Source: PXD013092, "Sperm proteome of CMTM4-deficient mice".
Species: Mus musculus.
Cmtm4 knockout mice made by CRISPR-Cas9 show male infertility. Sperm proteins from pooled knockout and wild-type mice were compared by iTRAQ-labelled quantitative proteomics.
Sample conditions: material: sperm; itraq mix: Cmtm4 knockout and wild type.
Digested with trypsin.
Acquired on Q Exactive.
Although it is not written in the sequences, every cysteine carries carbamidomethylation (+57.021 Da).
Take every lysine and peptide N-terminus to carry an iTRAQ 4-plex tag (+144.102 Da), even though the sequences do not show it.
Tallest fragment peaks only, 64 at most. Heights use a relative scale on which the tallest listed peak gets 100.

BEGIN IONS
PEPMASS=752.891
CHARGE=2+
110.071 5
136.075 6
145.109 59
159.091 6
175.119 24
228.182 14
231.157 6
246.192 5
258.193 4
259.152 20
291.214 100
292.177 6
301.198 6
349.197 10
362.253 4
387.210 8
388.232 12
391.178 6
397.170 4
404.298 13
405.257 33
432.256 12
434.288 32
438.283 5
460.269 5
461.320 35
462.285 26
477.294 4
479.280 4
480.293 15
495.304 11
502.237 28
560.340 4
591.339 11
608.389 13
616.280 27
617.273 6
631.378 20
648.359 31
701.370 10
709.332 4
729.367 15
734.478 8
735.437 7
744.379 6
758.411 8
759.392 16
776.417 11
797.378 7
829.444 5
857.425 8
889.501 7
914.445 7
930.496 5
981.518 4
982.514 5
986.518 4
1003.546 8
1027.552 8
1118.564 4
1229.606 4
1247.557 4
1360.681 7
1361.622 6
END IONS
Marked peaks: cleaved tag 145.11 | imm. W 159.09 | a1+ 231.16 | b1+ 259.15 | y1+ 291.21 | b2+ 387.21 | y2-NH3+ 388.23 | y2+ 405.26 | b3+ 502.24 | y3+ 591.34 | b4+ 616.28 | y4+ 648.36 | a5+ 701.37 | b5+ 729.37 | parent-NH3++ 744.38 | y5-NH3+ 759.39 | y5+ 776.42 | b6+ 857.43 | y6+ 889.50 | b7+ 914.45 | y7-NH3+ 986.52 | y7+ 1003.55 | y8+ 1118.56 | y9-NH3+ 1229.61
Leading candidate: NQDNLQGWNK (99%)
Share of listed intensity explained: 54%
Cleavages seen: 9 of 9
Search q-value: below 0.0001
Protein: UMP-CMP kinase (Cmpk1, Q9DBP5)
Location: 97-106
Stretches of unproven order: none